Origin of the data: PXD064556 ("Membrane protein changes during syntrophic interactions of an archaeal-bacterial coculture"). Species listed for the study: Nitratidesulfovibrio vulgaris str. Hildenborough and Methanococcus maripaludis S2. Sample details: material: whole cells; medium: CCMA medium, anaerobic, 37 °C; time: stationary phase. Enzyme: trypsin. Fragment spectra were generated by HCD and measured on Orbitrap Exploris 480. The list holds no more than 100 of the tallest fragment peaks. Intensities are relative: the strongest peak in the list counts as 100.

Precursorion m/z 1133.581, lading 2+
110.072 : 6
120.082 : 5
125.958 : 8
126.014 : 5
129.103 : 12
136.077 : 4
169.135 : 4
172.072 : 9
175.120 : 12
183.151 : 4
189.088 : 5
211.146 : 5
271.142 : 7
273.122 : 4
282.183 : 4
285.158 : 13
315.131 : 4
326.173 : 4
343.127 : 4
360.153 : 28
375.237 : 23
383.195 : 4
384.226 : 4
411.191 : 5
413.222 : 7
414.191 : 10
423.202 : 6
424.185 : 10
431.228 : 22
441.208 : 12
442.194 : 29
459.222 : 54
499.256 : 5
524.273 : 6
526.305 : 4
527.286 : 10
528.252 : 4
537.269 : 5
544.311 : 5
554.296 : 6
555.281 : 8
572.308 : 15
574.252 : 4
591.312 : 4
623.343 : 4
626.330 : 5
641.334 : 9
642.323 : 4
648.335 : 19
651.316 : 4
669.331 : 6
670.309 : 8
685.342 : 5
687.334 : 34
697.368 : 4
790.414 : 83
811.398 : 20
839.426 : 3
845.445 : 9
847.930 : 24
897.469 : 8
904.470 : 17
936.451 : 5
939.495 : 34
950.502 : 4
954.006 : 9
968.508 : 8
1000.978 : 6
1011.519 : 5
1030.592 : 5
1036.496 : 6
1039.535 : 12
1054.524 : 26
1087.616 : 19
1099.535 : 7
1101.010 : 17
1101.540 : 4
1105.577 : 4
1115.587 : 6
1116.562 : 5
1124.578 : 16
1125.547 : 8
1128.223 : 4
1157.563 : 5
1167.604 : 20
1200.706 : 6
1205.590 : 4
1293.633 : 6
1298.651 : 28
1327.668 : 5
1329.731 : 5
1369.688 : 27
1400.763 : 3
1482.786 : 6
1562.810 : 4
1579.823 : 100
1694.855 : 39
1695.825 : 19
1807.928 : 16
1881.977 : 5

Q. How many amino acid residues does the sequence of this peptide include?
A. Its length is 21 residues.

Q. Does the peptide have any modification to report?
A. No reportable modification.

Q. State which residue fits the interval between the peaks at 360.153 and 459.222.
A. The spacing comes out at 99.069. That corresponds to valine (V), residue mass 99.068.

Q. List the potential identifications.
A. STGNVIDPLAMIDKYGTDSLR (0.99)

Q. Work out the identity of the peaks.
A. 175.120: y1, 375.237: y3, 591.312: y5, 648.335: y6, 811.398: y7, 939.495: y8, 1054.524: y9, 1167.604: y10, 1298.651: y11, 1369.688: y12, 685.342: y12^2, 1579.823: y14, 790.414: y14^2, 1694.855: y15, 847.930: y15^2, 1807.928: y16, 904.470: y16^2, 954.006: y17^2, 1039.535: y19^2, 189.088: b2, 360.153: b4, 459.222: b5, 572.308: b6, 687.334: b7, 897.469: b9, 968.508: b10, 1327.668: b13, 1562.810: y14-NH3, 343.127: b4-NH3, 441.208: b5-H2O, 442.194: b5-NH3, 554.296: b6-H2O, 555.281: b6-NH3, 669.331: b7-H2O, 670.309: b7-NH3, 950.502: b10-H2O, 431.228: a5, 544.311: a6, 1124.578: precursor-H2O^2, 172.072: internal-GN, 183.151: internal-PL-CO, 211.146: internal-PL, 271.142: internal-GNV, 273.122: internal-TGN, 282.183: internal-PLA, 326.173: internal-IDP, 384.226: internal-GNVI, 413.222: internal-PLAM, 526.305: internal-PLAMI, 641.334: internal-PLAMID, 136.077: immonium Y